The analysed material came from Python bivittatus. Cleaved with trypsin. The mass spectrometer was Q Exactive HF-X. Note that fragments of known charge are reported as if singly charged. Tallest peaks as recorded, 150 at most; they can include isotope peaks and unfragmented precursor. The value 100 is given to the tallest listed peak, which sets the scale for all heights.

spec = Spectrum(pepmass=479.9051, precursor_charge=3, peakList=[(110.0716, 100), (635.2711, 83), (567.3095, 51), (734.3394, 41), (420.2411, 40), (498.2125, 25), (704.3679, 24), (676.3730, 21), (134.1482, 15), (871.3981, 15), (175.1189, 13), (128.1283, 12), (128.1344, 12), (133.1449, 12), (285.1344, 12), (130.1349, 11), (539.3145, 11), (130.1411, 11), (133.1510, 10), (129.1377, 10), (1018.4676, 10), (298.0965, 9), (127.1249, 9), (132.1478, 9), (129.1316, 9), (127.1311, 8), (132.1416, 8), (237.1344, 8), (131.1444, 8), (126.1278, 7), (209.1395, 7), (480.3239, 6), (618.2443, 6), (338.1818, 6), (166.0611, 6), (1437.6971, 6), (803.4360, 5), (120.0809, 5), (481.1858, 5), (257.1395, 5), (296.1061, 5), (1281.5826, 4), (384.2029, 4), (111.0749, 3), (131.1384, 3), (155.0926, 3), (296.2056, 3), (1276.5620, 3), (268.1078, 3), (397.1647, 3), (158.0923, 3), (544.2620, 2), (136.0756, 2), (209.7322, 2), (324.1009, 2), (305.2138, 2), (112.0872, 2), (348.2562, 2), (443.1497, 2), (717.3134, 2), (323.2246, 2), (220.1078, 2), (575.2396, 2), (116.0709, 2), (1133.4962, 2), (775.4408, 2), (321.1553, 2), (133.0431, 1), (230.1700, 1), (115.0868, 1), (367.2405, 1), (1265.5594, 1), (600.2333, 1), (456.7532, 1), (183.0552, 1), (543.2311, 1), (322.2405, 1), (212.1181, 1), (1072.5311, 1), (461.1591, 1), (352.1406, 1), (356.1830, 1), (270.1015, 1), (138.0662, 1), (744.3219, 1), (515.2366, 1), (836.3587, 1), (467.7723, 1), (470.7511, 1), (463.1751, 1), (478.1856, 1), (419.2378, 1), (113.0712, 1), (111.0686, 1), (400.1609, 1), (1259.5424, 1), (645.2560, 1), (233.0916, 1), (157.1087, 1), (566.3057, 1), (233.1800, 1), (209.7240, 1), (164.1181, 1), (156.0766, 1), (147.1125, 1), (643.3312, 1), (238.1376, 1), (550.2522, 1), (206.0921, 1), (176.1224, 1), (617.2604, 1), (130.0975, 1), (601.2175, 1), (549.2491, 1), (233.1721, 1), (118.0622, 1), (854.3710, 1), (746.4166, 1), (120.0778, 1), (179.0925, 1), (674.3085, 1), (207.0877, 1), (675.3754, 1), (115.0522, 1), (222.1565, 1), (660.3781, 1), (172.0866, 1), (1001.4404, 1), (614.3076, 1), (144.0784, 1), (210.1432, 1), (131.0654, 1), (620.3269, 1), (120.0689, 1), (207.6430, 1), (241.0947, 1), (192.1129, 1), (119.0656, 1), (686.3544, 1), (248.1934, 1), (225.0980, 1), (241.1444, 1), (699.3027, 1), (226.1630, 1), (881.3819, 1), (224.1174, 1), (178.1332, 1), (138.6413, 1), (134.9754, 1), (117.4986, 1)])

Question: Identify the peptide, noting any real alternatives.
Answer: [TMTpro]-DFHVHC[Carbamidomethyl]YR
Confidence in the match: near certain
Runners-up: none

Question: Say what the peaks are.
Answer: 175.12: y1 | 338.18: y2 | 498.21: y3 | 635.27: y4 | 734.34: y5 | 871.40: y6 | 1018.47: y7 | 420.24: b1 | 567.31: b2 | 704.37: b3 | 803.44: b4 | 470.75: b5(2+) | 157.11: y1-18 | 158.09: y1-17 | 321.16: y2-17 | 241.09: y3-17(2+) | 617.26: y4-18 | 618.24: y4-17 | 717.31: y5-17 | 854.37: y6-17 | 1001.44: y7-17 | 686.35: b3-18 | 539.31: a2 | 676.37: a3 | 775.44: a4 | 1437.70: parent | 209.14: internal-HV-28 | 237.13: internal-HV | 257.14: internal-FH-28 | 270.10: internal-HC[Carbamidomethyl]-28 | 285.13: internal-FH | 296.11: internal-C[Carbamidomethyl]Y-28 | 298.10: internal-HC[Carbamidomethyl] | 324.10: internal-C[Carbamidomethyl]Y | 384.20: internal-FHV | 397.16: internal-VHC[Carbamidomethyl] | 461.16: internal-HC[Carbamidomethyl]Y | 110.07: H immonium | 112.09: R-17 immonium | 120.08: F immonium | 133.04: C(cam) immonium | 136.08: Y immonium | 305.21: whole tag | 126.13: reporter ion | 127.12: reporter ion | 127.13: reporter ion | 128.13: reporter ion | 128.13: reporter ion | 129.13: reporter ion | 129.14: reporter ion | 130.13: reporter ion | 130.14: reporter ion | 131.14: reporter ion | 131.14: reporter ion | 132.14: reporter ion | 132.15: reporter ion | 133.14: reporter ion | 133.15: reporter ion | 134.15: reporter ion | 111.07: H immonium+i | 176.12: y1+i | 210.14: internal-HV-28+i | 238.14: internal-HV+i

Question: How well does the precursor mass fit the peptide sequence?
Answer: Theory gives m/z 479.9054; the error is then -0.6 ppm.